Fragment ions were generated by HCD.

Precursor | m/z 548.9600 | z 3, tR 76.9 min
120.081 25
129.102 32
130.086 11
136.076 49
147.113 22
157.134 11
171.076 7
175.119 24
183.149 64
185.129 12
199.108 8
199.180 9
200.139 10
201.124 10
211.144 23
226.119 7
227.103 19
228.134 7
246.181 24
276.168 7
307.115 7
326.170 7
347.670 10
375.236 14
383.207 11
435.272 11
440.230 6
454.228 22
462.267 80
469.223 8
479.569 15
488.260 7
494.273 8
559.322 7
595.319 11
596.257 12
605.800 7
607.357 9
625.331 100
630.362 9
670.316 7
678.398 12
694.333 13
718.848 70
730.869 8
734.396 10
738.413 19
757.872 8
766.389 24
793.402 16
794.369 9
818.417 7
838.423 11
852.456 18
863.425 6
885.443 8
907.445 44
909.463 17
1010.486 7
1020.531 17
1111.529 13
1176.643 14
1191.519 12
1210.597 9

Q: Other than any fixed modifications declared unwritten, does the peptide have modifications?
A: Yes, namely oxidation on M3.

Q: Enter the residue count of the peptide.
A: 14 residues.

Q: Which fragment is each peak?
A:
y(1)+: 175.12
y(2)+: 276.17
y(3)+: 375.24
y(4)+: 462.27
y(5)+: 625.33
y(6)+: 738.41
y(7)+: 852.46
y(10)+: 1176.64
y(12)++: 730.87
y(13)++: 766.39
b(2)+: 185.13
b(4)+: 469.22
b(6)+: 694.33
b(6)++: 347.67
b(7)+: 793.40
b(8)+: 907.45
b(8)++: 454.23
b(9)+: 1020.53
y(13)-NH3++: 757.87
a(2)+: 157.13
int. QV-CO: 200.14
int. VT: 201.12
int. PQ: 226.12
int. QV: 228.13
imm. Y: 136.08

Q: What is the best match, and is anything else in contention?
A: IAM[Oxidation]HPQVNIYSVTR
Match confidence: 0.99
Next best: n/a

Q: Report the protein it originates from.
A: Fascin (FSCN1, Q16658), residues 136 to 149.

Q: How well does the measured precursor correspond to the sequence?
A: From the calculated m/z, 548.9557, an error of +7.8 ppm follows.

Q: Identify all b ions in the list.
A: b2, b4, b6, b7, b8 and b9.